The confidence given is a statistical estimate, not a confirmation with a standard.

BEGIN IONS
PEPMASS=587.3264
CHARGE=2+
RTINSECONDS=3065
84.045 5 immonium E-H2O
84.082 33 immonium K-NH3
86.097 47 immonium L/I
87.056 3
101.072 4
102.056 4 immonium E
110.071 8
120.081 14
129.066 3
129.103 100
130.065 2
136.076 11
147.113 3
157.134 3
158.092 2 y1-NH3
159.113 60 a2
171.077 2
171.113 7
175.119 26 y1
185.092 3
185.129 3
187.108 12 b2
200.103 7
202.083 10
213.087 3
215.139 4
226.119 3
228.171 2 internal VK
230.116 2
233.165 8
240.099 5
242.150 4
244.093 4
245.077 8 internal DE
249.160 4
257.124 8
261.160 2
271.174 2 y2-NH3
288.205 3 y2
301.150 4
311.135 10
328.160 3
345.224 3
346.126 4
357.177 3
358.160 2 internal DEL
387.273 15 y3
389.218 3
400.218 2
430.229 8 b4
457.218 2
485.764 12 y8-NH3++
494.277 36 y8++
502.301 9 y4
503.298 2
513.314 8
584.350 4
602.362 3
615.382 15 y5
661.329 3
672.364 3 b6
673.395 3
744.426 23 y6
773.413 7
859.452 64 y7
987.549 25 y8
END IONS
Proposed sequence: SVKDELDVLR (prob. 99%)
Formula: C50H88N14O18
Monoisotopic mass: 1172.6401 Da
Protein match: Replication protein, putative (Pden_2912, A1B652)
Residues: 282-291
Species: Paracoccus denitrificans

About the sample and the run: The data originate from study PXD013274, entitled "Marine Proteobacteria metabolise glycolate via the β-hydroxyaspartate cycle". The sample material stems from Paracoccus denitrificans PD1222. Sample conditions: strain: PD1222; material: cells; time: mid-exponential phase; extract: SDS lysate, tryptic peptides (SP3). Protease for the digest: trypsin. The instrument was Q Exactive.